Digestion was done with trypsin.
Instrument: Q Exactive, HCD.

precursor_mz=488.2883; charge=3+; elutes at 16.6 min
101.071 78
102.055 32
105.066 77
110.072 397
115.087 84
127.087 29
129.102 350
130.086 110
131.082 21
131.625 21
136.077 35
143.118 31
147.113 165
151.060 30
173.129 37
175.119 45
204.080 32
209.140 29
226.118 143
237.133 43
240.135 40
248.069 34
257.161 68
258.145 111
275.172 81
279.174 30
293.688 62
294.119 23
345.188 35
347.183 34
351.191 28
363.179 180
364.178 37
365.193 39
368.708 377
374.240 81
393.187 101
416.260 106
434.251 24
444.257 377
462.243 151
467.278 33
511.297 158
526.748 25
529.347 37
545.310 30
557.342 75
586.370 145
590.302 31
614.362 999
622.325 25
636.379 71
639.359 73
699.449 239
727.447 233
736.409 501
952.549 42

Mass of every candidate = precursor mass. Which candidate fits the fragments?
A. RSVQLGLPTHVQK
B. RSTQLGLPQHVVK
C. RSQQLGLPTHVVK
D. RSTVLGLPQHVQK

It is D, RSTVLGLPQHVQK.

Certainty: very high
Identified fragments: 101.071 is imm. Q, 110.072 is imm. H, 129.102 is y1-H2O+, 130.086 is y1-NH3+, 147.113 is y1+, 209.140 is int(HV-CO), 226.118 is int(PQ), 237.133 is int(HV), 257.161 is y2-H2O+, 258.145 is y2-NH3+, 275.172 is y2+, 279.174 is b5++, 345.188 is b3+, 363.179 is int(PQH), 365.193 is int(QHV), 368.708 is y6++, 374.240 is y3+, 416.260 is a4+, 444.257 is b4+, 462.243 is int(PQHV), 511.297 is y4+, 529.347 is a5+, 545.310 is b10++, 557.342 is b5+, 586.370 is a6+, 590.302 is int(PQHVQ), 614.362 is b6+, 622.325 is y5-NH3+, 639.359 is y5+, 699.449 is a7+, 727.447 is b7+, 736.409 is y6+, 952.549 is b9+